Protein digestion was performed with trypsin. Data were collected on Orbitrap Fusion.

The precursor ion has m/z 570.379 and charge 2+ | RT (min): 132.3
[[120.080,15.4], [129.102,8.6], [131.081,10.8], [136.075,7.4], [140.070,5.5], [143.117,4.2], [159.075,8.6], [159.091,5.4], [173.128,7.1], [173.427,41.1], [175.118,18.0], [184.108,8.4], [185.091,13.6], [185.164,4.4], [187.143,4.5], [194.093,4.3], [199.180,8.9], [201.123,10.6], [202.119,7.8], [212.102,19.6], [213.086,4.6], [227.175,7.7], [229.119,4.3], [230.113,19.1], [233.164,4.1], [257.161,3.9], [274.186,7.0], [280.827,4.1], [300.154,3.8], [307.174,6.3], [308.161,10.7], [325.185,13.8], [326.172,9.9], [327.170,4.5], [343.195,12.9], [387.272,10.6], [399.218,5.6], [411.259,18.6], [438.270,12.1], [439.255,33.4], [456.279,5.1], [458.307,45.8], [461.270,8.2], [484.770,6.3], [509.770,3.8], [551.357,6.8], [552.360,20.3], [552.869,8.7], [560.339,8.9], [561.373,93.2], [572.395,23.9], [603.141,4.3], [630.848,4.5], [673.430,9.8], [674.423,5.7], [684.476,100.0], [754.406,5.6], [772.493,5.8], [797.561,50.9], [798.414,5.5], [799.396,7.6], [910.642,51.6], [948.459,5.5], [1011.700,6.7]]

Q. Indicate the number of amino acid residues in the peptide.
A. Length: 10 residues.

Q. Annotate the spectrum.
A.
y1: 175.118
internal LL-CO: 199.180
a2: 202.119
b2-H2O: 212.102
b2-NH3: 213.086
internal LL: 227.175
b2: 230.113
y2-NH3: 257.161
y2: 274.186
b3-H2O: 325.185
b3-NH3: 326.172
b3: 343.195
y3: 387.272
b4-H2O: 438.270
b4-NH3: 439.255
b4: 456.279
y4: 458.307
b5-H2O: 551.357
parent-H2O^2: 561.373
y6: 684.476
y7: 797.561
y8: 910.642
y9: 1011.700

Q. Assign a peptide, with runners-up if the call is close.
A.
#1 QTLLLLAIVR: 99%

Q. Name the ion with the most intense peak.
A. The ion y6 gives the peak at m/z 684.476; it corresponds to the last 6 residues (LLAIVR), charge 1+.